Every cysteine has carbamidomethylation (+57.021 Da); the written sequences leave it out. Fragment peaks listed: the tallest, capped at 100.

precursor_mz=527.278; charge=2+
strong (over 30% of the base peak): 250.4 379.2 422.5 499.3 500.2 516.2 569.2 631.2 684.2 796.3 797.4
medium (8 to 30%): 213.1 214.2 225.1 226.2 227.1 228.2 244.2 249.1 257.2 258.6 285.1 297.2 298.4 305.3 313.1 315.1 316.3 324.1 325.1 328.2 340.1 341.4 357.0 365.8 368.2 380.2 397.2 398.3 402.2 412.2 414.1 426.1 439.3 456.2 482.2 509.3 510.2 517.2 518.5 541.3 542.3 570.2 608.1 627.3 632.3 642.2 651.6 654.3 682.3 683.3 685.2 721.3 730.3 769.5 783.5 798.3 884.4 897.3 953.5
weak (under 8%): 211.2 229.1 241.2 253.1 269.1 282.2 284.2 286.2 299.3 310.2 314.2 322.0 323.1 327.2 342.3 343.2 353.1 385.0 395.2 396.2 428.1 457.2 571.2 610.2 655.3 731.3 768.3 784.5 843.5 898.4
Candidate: (pyro)-QVLVDHGFR (confidence 95%)
Modifications: cyclisation to pyroglutamate on the N-terminus; Molecular formula: C48H72N14O13; Monoisotopic mass: 1052.5403 Da; Backbone bonds with an ion: 6 of 8; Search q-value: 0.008; Species: Bacillus subtilis
Marked peaks: b2 211.2, y4²⁺ 258.6, y5²⁺ 316.3, y2 322.0, b3 324.1, y6²⁺ 365.8, y3 379.2, y3 isotope 380.2, a4 395.2, y7²⁺ 422.5, y4 516.2, y4 isotope 517.2, y5 631.2, y5 isotope 632.3, y6 730.3, y6 isotope 731.3, y7 843.5

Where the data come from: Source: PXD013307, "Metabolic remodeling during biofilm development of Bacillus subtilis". Source organism: Bacillus subtilis subsp. subtilis NCIB 3610 = ATCC 6051 = DSM 10. Experimental condition: strain: NCIB 3610; material: pellicle biofilm cells; time: 32 h. The peptides result from digestion with trypsin. Fragmentation was done with HCD. Fragment tolerance: 0.5 m/z.